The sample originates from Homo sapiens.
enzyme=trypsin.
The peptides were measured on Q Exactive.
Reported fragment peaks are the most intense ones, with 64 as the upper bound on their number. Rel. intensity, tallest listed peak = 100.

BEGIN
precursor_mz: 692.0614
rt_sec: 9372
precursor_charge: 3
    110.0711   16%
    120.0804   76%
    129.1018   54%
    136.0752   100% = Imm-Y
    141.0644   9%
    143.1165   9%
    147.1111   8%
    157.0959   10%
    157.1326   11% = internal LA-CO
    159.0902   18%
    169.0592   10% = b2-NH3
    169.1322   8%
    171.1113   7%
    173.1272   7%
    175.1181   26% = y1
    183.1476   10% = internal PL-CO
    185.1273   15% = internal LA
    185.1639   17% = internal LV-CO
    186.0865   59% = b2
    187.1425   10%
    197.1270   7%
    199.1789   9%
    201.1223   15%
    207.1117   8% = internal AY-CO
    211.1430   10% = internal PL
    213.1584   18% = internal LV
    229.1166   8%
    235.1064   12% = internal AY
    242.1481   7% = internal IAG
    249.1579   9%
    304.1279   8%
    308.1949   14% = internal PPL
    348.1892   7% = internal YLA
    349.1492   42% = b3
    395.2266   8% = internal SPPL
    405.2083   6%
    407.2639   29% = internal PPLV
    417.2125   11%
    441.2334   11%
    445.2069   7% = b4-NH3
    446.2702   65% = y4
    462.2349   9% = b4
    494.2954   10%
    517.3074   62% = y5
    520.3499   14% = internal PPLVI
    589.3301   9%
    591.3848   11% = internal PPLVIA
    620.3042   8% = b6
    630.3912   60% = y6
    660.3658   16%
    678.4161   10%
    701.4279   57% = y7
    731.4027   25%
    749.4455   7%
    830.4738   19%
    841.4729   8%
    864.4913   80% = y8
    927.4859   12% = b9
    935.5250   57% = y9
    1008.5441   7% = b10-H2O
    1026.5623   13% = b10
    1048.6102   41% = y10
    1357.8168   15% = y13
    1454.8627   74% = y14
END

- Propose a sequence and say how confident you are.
  ANYLASPPLVIAYAIAGTIR 99%

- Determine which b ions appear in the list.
  b2, b3, b4, b6, b9 and b10.

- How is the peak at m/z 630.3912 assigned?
  m/z 630.3912 represents y6, namely the last 6 residues (IAGTIR), charge 1+.

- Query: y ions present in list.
  y1, y4, y5, y6, y7, y8, y9, y10, y13 and y14.